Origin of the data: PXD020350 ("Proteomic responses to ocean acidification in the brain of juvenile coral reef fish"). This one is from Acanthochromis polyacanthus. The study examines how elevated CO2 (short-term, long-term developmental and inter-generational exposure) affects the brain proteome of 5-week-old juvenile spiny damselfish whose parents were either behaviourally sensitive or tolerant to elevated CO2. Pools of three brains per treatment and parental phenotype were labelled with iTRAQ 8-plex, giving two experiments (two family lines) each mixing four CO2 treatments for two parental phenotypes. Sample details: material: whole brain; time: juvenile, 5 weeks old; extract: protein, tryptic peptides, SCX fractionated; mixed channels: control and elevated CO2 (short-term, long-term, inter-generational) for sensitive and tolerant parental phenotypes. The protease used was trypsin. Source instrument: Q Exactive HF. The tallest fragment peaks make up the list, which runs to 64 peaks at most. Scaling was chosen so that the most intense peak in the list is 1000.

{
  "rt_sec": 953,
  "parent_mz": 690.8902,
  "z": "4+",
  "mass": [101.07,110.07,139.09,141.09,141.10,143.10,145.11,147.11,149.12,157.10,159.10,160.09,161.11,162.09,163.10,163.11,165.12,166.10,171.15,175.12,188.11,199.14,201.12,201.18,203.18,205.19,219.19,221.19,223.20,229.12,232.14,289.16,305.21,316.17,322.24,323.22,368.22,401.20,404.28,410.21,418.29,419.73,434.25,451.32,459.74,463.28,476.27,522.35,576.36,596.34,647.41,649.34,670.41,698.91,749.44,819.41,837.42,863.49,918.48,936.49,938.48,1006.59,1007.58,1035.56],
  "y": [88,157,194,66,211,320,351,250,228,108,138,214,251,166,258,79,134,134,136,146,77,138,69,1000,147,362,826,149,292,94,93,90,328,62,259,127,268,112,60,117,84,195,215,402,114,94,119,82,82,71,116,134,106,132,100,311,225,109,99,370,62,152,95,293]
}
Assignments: 451.32 -> y1+ +K[+304.2054], 670.41 -> y6++, 698.91 -> y7++ +G, 749.44 -> y8++ +T, 863.49 -> y10++ +VE, 434.25 -> b1+ +[+304.2054]-E, 649.34 -> b3+ +SQ, 837.42 -> b5+ +ST, 936.49 -> b6+ +V, 1035.56 -> b7+ +V, 819.41 -> b5-H2O+, 918.48 -> b6-H2O+, 101.07 -> imm(Q), 305.21 -> intact tag
Best hit: [+304.2054]-ESQSTVVVETGPTEEK[+304.2054]K[+304.2054]
Conf.: 0.99
Molecular formula: C98[13C]21H202N29[15N]3O41
Calculated mass: 2759.5321 Da
Error: -0.1 ppm
Bond coverage: 9 of 16
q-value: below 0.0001
Observed mass: 2759.532 Da
Residues whose order the peaks leave open: S2-Q3, S4-T5, V8-E9, P12-K16